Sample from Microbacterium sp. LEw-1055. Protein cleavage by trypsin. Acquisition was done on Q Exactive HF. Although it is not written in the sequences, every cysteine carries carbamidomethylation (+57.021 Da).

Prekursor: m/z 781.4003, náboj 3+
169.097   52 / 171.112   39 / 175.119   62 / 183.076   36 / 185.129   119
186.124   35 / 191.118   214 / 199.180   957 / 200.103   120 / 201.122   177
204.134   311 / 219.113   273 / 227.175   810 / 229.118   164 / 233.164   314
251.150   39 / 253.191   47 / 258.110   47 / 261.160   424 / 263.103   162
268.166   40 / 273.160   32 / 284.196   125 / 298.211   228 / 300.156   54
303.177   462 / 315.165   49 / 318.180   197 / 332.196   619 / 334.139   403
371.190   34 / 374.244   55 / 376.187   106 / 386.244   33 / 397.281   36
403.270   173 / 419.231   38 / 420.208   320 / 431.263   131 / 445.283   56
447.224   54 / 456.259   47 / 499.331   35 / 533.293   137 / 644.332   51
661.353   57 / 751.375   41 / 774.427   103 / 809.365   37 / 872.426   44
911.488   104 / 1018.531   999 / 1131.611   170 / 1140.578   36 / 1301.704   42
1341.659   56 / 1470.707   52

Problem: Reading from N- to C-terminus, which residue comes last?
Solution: Lysine, written K.

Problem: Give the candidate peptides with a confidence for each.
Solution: LLAFDLAQESDDLHLQISEGK
Confidence: very strong

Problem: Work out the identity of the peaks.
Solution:
* 186.124 = y2-H2O+
* 199.180 = a2+
* 204.134 = y2+
* 227.175 = b2+
* 298.211 = b3+
* 300.156 = internal DLA
* 315.165 = y3-H2O+
* 332.196 = internal LAF
* 334.139 = internal AFD
* 376.187 = internal FDL
* 420.208 = y4+
* 445.283 = b4+
* 447.224 = internal LAFD
* 456.259 = y8++
* 533.293 = y5+
* 644.332 = y6-NH3+
* 661.353 = y6+
* 774.427 = y7+
* 911.488 = y8+
* 1341.659 = y12+
* 1470.707 = y13+

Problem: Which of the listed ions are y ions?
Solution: y2, y4, y5, y6, y7, y8, y12 and y13.

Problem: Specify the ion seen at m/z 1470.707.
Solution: That peak, m/z 1470.707, is y13+: the last 13 residues (ESDDLHLQISEGK), charge 1+.